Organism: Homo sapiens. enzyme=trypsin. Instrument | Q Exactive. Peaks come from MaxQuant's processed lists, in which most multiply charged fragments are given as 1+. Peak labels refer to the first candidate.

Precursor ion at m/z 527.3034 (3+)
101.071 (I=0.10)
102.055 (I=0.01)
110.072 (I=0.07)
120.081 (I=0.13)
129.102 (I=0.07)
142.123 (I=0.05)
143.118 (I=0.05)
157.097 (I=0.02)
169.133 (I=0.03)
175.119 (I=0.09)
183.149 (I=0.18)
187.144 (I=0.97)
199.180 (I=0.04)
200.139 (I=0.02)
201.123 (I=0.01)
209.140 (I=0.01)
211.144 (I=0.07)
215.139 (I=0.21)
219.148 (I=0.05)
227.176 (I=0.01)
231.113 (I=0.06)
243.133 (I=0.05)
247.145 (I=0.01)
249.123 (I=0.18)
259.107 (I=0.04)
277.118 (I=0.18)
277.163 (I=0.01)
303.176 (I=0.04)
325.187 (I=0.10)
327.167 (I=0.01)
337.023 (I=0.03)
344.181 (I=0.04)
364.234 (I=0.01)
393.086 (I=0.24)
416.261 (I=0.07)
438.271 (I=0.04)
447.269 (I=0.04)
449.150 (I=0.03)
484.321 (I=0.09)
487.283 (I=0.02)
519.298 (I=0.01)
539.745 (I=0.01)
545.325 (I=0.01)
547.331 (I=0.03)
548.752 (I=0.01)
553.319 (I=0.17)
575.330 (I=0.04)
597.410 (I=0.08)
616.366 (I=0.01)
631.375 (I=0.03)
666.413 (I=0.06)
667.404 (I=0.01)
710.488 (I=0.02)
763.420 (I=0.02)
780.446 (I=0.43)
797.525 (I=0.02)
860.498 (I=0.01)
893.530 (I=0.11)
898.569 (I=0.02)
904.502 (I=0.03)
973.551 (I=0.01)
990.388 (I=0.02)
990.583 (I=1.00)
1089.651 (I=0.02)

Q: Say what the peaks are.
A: y1 175.119; y2 303.176; y3 416.261; y4 553.319; y4 2+ 277.163; y6 780.446; y7 893.530; y7 2+ 447.269; y8 990.583; y9 1089.651; y9 2+ 545.325; b2 215.139; b3 344.181; y6-NH3 763.420; y8-NH3 973.551; y8-NH3 2+ 487.283; a2 187.144; internal PI-CO 183.149; internal PI 211.144; internal FV-CO 219.148; internal LE 243.133; internal FV 247.145; internal EF-CO 249.123; internal EF-H2O 259.107; internal EF 277.118; internal PIN 325.187; internal LHL 364.234; internal PINL 438.271; internal PINLH 575.330; Q immonium 101.071; E immonium 102.055; H immonium 110.072; F immonium 120.081

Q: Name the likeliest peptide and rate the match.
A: TLEFVPINLHLQR (prob. 99%)

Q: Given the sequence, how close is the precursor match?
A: From the calculated m/z, 527.3033, an error of +0.1 ppm follows.

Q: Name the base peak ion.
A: Assignment for m/z 990.583: y8, i.e. the last 8 residues (PINLHLQR), charge 1+.

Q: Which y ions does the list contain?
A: y1, y2, y3, y4, y6, y7, y8 and y9.